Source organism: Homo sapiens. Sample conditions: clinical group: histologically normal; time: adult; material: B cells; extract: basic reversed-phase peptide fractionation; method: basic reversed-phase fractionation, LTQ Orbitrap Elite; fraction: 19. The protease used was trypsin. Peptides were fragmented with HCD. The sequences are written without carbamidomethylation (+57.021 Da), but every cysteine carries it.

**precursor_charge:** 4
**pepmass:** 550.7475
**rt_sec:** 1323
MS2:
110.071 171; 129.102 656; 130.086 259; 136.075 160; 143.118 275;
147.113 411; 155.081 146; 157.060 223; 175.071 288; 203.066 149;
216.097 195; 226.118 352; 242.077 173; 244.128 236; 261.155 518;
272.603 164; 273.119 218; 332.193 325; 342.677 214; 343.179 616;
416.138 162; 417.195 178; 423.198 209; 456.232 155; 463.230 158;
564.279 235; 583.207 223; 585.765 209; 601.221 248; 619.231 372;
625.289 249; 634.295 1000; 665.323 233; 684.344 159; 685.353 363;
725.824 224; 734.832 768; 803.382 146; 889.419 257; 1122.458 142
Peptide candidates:
1. N[+0.9840]SGSSQGLGGSPGSHSHTTMANK	confident
Calculated monoisotopic mass: 2198.9611 Da
Mass error: -0.1 ppm
Intensity explained: 71%
Neutral mass: 2198.961 Da
Order not shown by the fragments: N1-S2, G3-G7, G9-S11, G13-H15, S16-H17
Identified fragments:
ion	m/z
Imm-H	110.071
y1-H2O	129.102
y1-NH3	130.086
y1	147.113
PG internal	155.081
a2	175.071
b2	203.066
SQ internal	216.097
b3-H2O	242.077
y2-NH3	244.128
y2	261.155
SQG internal	273.119
y3	332.193
b5-H2O	416.138
y12(3+)	423.198
y4	463.230
y5	564.279
y11(2+)	585.765
b7-H2O	601.221
b7	619.231
y12-H2O(2+)	625.289
y12(2+)	634.295
y6	665.323
y15-H2O(2+)	725.824
y15(2+)	734.832
y8	889.419